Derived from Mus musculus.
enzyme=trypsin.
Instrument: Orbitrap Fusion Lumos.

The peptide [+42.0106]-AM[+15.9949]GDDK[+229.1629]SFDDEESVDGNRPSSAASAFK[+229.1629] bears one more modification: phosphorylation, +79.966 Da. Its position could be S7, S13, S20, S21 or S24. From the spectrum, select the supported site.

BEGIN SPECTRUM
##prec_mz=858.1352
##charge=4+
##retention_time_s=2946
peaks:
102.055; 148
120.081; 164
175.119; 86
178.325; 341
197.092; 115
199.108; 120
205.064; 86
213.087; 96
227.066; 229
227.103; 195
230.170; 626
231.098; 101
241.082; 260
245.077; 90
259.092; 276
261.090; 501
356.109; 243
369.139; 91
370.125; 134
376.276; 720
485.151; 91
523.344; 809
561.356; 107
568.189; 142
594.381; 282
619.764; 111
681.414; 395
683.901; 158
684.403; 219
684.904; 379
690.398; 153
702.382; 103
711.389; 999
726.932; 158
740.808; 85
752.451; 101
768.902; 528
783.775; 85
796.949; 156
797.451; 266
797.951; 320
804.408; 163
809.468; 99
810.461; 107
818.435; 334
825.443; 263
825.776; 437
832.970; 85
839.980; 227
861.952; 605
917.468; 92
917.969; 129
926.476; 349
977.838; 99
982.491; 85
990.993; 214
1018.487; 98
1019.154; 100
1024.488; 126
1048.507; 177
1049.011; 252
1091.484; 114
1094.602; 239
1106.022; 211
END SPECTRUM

The modified residue is S7: [+42.0106]-AM[+15.9949]GDDK[+229.1629]S[+79.9663]FDDEESVDGNRPSSAASAFK[+229.1629]. Take y15++ at 861.952, y16++ at 926.476 and y17++ at 990.993: this evidence fits S7 and not S13. The modification must be on S7, not on S20, to fit y12++ at 711.389, y13++ at 768.902 and y15++ at 861.952. Evidence: y12++ at 711.389, y13++ at 768.902 and y15++ at 861.952. Fits S7. Does not fit S21.

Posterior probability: 0.99
Fragment matches: imm. E 102.055, imm. F 120.081, b2-CH4SO+ 197.092, internal M[+15.9949]G 205.064, internal DE-H2O 227.066, whole tag 230.170, internal EE-CO 231.098, internal EE-H2O 241.082, internal DE 245.077, internal EE 259.092, b2+ 261.090, b4-CH4SO+ 369.139, y1+ 376.276, y2+ 523.344, y3+ 594.381, y4+ 681.414, y12-H2O++ 702.382, y12++ 711.389, b11-H3PO4++ 740.808, y5+ 752.451, y13++ 768.902, y14++ 818.435, y15++ 861.952, y16-H2O++ 917.468, y16-NH3++ 917.969, y16++ 926.476, y17++ 990.993, y18++ 1048.507, y18++ 13C 1049.011, y9+ 1094.602, y19++ 1106.022